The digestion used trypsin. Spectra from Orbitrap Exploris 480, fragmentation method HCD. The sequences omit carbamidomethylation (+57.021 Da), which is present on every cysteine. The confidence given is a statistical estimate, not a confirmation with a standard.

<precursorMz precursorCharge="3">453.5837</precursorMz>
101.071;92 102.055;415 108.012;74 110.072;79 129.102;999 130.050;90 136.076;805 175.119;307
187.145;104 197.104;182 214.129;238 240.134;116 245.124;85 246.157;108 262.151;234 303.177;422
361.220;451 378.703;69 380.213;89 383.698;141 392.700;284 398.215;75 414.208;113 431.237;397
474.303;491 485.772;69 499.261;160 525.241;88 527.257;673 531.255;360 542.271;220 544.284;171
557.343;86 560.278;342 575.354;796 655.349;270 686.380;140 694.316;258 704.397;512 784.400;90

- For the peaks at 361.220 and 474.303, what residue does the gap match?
  With a residue mass of 113.084, leucine or isoleucine (L/I) matches the gap of 113.083.

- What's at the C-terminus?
  Residue: arginine (R).

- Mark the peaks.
    175.119 y1+
  262.151 y2+
  361.220 y3+
  474.303 y4+
  575.354 y5+
  704.397 y6+
  214.129 b2+
  398.215 b4+
  527.257 b5+
  655.349 b6+
  784.400 b7+
  392.700 b7++
  245.124 y2-NH3+
  557.343 y5-H2O+
  686.380 y6-H2O+
  197.104 b2-NH3+
  383.698 b7-H2O++
  499.261 a5+
  102.055 imm(E)

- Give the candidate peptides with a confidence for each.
  GRPSEKETLVSR
Certainty: 99%
Runners-up: none found

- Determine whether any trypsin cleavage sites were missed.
  1 found, after K6.

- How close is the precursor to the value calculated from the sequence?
  Using the theoretical m/z of 453.5844, one obtains an error of -1.5 ppm.